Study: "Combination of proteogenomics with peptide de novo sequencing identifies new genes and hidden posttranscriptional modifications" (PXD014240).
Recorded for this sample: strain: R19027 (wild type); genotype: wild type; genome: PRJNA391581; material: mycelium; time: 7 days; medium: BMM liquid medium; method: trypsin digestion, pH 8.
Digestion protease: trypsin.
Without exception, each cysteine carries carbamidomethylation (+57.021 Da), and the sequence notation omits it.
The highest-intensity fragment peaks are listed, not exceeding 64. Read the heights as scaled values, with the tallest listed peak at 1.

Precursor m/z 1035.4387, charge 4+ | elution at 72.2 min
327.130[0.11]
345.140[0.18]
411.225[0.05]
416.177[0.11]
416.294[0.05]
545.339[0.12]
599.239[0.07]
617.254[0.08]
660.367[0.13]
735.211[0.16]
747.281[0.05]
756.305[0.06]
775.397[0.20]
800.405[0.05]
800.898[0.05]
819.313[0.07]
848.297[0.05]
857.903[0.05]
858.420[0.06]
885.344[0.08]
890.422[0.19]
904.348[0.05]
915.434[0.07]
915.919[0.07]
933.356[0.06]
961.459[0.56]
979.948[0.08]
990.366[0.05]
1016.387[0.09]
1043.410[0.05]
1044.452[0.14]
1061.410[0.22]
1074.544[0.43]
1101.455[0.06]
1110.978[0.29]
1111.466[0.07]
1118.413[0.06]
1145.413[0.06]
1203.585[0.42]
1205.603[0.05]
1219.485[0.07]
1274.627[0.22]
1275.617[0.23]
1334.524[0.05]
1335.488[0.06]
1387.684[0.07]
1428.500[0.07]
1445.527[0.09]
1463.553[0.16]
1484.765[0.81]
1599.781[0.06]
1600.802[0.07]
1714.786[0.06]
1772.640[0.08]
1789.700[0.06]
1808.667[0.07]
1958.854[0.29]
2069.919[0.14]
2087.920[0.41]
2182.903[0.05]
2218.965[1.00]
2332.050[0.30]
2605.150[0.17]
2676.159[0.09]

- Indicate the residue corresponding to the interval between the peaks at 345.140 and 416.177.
  Gap 71.037: alanine (A), residue mass 71.037.

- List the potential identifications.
  ASGEAGGSSDNQGTDEAGDTIMEEDDDPLAEIADDDELKR
Assignment confidence: firm

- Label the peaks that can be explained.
  b4-H2O+ 327.130; b4+ 345.140; internal PLAE 411.225; b5+ 416.177; y3+ 416.294; y4+ 545.339; b8-H2O+ 599.239; b8+ 617.254; y5+ 660.367; y6+ 775.397; y14++ 800.405; b10+ 819.313; y15++ 857.903; y7+ 890.422; y16++ 915.434; b11+ 933.356; y8+ 961.459; y17++ 979.948; b12-H2O+ 1043.410; y18++ 1044.452; b12+ 1061.410; y9+ 1074.544; y19-NH3++ 1101.455; y10+ 1203.585; b14+ 1219.485; y11+ 1274.627; b15+ 1334.524; y12+ 1387.684; b16-H2O+ 1445.527; b16+ 1463.553; y13+ 1484.765; y14+ 1599.781; y15+ 1714.786; b20-H2O+ 1789.700; y17+ 1958.854; y18-H2O+ 2069.919; y18+ 2087.920; y19+ 2218.965; y20+ 2332.050; y23+ 2605.150; y24+ 2676.159

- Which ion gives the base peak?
  Peak m/z 2218.965 -> y19+: the last 19 residues (MEEDDDPLAEIADDDELKR), charge 1+.

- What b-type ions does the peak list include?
  b4, b5, b8, b10, b11, b12, b14, b15 and b16.

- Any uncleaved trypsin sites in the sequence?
  Uncut after K39; total 1.